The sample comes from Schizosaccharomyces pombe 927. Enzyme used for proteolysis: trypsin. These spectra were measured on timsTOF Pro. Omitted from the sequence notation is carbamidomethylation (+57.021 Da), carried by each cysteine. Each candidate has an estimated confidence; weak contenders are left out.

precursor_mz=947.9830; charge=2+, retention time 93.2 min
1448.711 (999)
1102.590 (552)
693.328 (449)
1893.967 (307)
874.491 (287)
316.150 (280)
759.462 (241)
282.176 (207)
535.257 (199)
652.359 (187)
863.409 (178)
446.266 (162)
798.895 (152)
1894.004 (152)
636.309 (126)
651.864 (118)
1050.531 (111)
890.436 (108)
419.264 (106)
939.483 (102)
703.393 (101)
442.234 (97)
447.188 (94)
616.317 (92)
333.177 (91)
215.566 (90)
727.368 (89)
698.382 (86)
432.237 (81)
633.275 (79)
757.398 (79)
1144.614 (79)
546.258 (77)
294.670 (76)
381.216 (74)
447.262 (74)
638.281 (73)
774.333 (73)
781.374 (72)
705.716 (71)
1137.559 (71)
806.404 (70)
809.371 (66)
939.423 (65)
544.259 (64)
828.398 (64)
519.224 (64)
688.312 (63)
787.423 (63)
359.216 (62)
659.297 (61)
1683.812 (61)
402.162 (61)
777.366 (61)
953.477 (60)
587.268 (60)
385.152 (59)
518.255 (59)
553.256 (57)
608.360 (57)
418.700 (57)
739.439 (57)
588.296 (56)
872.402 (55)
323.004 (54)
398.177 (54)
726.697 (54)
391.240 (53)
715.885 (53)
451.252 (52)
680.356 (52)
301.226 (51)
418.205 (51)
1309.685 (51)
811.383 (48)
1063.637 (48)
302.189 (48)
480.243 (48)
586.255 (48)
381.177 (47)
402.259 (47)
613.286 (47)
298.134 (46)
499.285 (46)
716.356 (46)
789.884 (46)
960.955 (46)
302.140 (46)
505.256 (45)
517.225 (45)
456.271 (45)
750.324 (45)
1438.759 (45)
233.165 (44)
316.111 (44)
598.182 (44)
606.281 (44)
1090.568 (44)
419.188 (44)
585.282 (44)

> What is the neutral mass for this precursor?
The calculation (m/z − 1.00728) × 2 returns 1893.951 Da.

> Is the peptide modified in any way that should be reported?
No reportable modification.

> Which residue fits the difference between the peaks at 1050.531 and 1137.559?
The gap amounts to 87.028; the matching residue is serine (S) at residue mass 87.032.

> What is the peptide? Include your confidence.
1. VLSFPVDSPFIGTMEQK - very high, 99%

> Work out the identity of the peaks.
1448.711: y13, 693.328: y6, 282.176: b3-H2O, 535.257: y4, 636.309: y5, 1050.531: y9, 419.264: a4, 939.483: p-NH3^2, 447.188: internal DSPF, 447.262: b4, 1137.559: y10, 806.404: y7, 953.477: y8, 716.356: y13-NH3^2, 789.884: y14-NH3^2

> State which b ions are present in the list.
b4.

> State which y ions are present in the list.
y4, y5, y6, y7, y8, y9, y10 and y13.